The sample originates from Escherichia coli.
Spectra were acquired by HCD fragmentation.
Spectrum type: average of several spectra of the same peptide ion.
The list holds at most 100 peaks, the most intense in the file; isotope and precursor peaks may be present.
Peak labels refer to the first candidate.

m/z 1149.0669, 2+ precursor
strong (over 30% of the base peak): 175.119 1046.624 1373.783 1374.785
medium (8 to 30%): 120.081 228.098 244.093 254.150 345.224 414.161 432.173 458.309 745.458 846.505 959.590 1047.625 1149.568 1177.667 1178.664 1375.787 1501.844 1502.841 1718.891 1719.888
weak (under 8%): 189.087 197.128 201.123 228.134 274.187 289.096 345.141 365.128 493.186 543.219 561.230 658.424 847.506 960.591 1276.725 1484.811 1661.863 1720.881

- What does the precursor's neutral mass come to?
  It comes to 2296.119 Da, via (m/z − 1.00728) × 2.

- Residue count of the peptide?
  The peptide has 22 residues.

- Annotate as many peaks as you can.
  1373.783 = y13 | 1374.785 = y13 iso1 | 175.119 = y1 | 1046.624 = y10 | 1177.667 = y11 | 1375.787 = y13 iso2 | 345.224 = y3 | 846.505 = y8 | 120.081 = imm(F) | 1047.625 = y10 iso1 | 1178.664 = y11 iso1 | 1718.891 = y16 | 414.161 = b5-18 | 1501.844 = y14 | 1719.888 = y16 iso1 | 745.458 = y7 | 959.590 = y9 | 1502.841 = y14 iso1 | 458.309 = y4 | 244.093 = int GAD | 228.098 = b3-18 | 432.173 = b5 | 1720.881 = y16 iso2 | 289.096 = int C[Carbamidomethyl]Q | 197.128 = int PV | 847.506 = y8 iso1 | 274.187 = y2 | 1484.811 = y14-17 | 1276.725 = y12 | 1661.863 = y15 | 658.424 = y6 | 960.591 = y9 iso1 | 201.123 = int SL | 345.141 = int TGAD | 561.230 = b6-18 | 365.128 = int FGC[Carbamidomethyl] | 189.087 = b2 | 493.186 = int FGC[Carbamidomethyl]Q

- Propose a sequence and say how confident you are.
  #1 STGADFGC[Carbamidomethyl]QPVMSLTSSLIAVR - 99%

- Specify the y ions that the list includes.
  y1, y2, y3, y4, y6, y7, y8, y9, y10, y11, y12, y13, y14, y15 and y16.

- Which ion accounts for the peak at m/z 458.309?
  The signal at m/z 458.309 corresponds to y4, namely the last 4 residues (IAVR), charge 1+.

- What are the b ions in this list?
  b2 and b5.

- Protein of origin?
  Alanine racemase, biosynthetic (alr, P0A6B4), residues 224 to 245.